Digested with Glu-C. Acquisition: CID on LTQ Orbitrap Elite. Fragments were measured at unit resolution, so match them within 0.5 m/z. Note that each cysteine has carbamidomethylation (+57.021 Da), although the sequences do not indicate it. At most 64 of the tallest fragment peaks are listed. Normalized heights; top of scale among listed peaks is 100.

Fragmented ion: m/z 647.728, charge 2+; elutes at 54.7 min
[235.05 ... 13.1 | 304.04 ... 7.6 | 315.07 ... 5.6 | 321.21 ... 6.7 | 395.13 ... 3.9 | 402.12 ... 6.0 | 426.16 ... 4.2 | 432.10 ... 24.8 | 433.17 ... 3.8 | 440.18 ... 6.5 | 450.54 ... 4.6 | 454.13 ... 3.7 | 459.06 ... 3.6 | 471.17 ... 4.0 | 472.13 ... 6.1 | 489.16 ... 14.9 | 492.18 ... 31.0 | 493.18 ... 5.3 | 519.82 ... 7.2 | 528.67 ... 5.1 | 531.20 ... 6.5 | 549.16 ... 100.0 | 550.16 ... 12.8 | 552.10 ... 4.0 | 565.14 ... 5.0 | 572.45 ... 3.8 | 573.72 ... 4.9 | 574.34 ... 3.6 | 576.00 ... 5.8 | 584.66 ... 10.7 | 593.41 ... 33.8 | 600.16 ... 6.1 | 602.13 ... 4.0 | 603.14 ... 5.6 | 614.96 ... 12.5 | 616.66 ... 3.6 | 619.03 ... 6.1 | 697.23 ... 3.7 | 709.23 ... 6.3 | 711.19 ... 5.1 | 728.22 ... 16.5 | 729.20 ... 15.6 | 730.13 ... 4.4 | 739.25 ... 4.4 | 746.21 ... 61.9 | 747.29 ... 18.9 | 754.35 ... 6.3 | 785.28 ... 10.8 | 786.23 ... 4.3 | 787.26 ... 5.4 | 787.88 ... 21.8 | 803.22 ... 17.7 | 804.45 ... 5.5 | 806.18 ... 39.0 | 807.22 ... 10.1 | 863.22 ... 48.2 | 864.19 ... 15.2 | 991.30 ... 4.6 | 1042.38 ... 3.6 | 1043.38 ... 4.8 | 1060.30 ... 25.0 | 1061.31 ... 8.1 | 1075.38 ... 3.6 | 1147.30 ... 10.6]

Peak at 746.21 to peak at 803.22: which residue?
The two peaks differ by 57.01; this matches glycine (G), residue mass 57.02.

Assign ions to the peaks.
235.05 y2; 304.04 b3; 395.13 y3; 432.10 b4; 433.17 b4 M+1; 471.17 b5-H2O; 472.13 b5-NH3; 489.16 b5; 492.18 y4; 493.18 y4 M+1; 531.20 y5-H2O; 549.16 y5; 550.16 y5 M+1; 709.23 y6; 728.22 b7-H2O; 746.21 b7; 747.29 b7 M+1; 785.28 b8-H2O; 803.22 b8; 806.18 y7; 807.22 y7 M+1; 863.22 y8; 864.19 y8 M+1; 991.30 y9; 1042.38 b10-H2O; 1043.38 b10-NH3; 1060.30 b10; 1061.31 b10 M+1; 1147.30 b11

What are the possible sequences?
- MGDQGPCGPCSE | 0.99

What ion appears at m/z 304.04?
m/z 304.04 is assigned as b3, that is, the first 3 residues (MGD), charge 1+.